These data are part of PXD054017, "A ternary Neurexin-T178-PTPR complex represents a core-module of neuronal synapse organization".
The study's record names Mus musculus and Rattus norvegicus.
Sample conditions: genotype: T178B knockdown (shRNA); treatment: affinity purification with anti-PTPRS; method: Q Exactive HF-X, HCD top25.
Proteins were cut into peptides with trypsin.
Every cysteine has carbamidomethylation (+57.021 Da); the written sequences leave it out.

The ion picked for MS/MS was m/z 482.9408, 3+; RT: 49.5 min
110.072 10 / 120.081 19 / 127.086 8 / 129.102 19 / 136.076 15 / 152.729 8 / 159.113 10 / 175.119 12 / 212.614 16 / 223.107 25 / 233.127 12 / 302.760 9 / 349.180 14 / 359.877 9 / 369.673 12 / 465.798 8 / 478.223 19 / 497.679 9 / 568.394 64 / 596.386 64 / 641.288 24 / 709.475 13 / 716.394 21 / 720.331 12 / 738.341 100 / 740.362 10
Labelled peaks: 175.119 = y1 | 349.180 = y3 | 478.223 = y4 | 641.288 = y5 | 738.341 = y6 | 369.673 = y6^2+ | 596.386 = b5 | 709.475 = b6 | 720.331 = y6-H2O | 127.086 = b2-NH3^2+ | 568.394 = a5 | 136.076 = imm. Y
Candidate: RLVNILPYESSR
Conf.: secure, 99%
Formula: C64H107N19O19
Monoisotopic mass: 1445.7991 Da
Precursor error: +1.0 ppm
Explained intensity: 66%
Bond coverage: 6 of 11
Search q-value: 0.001
Neutral mass: 1445.801 Da
Peptide ends: one end was not made by the enzyme